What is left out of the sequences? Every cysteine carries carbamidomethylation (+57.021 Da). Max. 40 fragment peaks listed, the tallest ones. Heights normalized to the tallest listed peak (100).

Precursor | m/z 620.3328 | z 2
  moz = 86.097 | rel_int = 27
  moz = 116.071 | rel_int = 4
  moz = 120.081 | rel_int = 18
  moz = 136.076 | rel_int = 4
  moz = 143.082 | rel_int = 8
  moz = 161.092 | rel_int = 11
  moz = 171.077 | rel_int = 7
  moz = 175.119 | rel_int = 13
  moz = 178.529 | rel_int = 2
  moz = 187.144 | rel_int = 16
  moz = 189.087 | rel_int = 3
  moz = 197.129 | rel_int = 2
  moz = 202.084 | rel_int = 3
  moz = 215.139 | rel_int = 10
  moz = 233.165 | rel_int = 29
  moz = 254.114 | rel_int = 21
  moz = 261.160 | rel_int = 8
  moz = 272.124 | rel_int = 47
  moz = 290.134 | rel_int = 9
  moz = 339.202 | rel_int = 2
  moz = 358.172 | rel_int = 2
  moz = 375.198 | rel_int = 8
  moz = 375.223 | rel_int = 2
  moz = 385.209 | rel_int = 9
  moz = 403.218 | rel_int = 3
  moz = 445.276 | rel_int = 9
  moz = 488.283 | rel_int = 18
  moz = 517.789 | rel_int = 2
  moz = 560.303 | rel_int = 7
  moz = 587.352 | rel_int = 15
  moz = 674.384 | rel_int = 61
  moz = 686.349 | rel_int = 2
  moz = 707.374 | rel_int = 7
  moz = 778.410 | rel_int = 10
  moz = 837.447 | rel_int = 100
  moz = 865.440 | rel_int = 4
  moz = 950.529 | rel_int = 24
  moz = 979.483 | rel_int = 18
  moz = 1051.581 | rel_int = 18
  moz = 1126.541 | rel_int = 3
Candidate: STTLYSVLAER
Confidence in the match: firm, 99%
PTMs: none | Formula: C54H90N14O19 | Matched intensity: 72% | Bond coverage: 8 of 10 | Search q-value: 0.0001 | Taxon: Synechocystis sp. | Measured neutral mass: 1238.651 Da | Order taken from the database: S1-T2, A9-E10
Identified fragments:
837.447,y7
674.384,y6
272.124,b3-H2O
86.097,L/I immonium
950.529,y8
488.283,y4
1051.581,y9
187.144,int. TL-CO
587.352,y5
175.119,y1
161.092,a2
215.139,int. TL
290.134,b3
385.209,b4-H2O
375.198,y3
171.077,b2-H2O
136.076,Y immonium
189.087,b2
403.218,b4
358.172,y3-NH3
375.223,a4
197.129,int. TL-H2O

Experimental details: Species sampled: Synechocystis sp. PCC 6803 substr. GT-I. Cleavage enzyme: trypsin. Fragmentation was carried out by HCD, with Q Exactive HF as the instrument.